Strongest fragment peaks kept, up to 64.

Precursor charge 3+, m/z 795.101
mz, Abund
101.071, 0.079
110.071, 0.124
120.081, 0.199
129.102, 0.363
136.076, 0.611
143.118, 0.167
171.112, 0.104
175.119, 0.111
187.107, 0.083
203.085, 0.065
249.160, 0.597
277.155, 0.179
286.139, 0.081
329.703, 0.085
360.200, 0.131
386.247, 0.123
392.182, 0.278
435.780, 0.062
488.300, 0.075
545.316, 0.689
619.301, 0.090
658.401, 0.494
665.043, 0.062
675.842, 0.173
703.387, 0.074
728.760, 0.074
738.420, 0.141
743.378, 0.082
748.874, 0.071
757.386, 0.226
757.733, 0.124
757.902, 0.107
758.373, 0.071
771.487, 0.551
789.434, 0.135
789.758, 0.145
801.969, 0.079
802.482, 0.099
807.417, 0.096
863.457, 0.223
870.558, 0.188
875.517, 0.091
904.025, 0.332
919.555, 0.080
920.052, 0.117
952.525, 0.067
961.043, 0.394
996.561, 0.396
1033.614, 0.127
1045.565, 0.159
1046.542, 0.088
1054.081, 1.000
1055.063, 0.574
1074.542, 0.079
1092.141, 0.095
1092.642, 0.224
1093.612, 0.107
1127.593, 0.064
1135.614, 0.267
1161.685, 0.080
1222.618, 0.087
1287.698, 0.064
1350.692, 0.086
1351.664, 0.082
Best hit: LYDANGFTRIAQYVLLGKGGAR (0.99)
Mods: none
Intensity explained: 72%
Bonds covered: 16 of 21
Observed mass: 2382.281 Da
Residues whose order the peaks leave open: T8-A11, G19-A21
Marked peaks: 175.12 y1, 360.20 y4, 488.30 y5, 545.32 y6, 658.40 y7, 329.70 y7^2+, 771.49 y8, 386.25 y8^2+, 870.56 y9, 435.78 y9^2+, 1033.61 y10, 1161.69 y11, 801.97 y15^2+, 875.52 y16^2+, 904.03 y17^2+, 961.04 y18^2+, 996.56 y19^2+, 1054.08 y20^2+, 1135.61 y21^2+, 277.16 b2, 392.18 b3, 1222.62 b11, 1350.69 b12, 675.84 b12^2+, 757.39 b13^2+, 863.46 b15^2+, 952.53 y18-17^2+, 1045.57 y20-17^2+, 748.87 b13-17^2+, 249.16 a2, 789.43 parent-17^3+, 143.12 int. LG-28, 171.11 int. LG, 101.07 immonium Q, 120.08 immonium F, 136.08 immonium Y

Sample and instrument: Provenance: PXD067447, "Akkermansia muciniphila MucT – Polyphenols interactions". In terms of species, the sample is from Akkermansia muciniphila ATCC BAA-835. Conditions of this sample: strain: MucT (ATCC BAA-835); material: cells; medium: basal medium; treatment: vehicle control; time: 21 h. For digestion, trypsin was used. Fragmentation was carried out by HCD, with Orbitrap Exploris 480 as the instrument.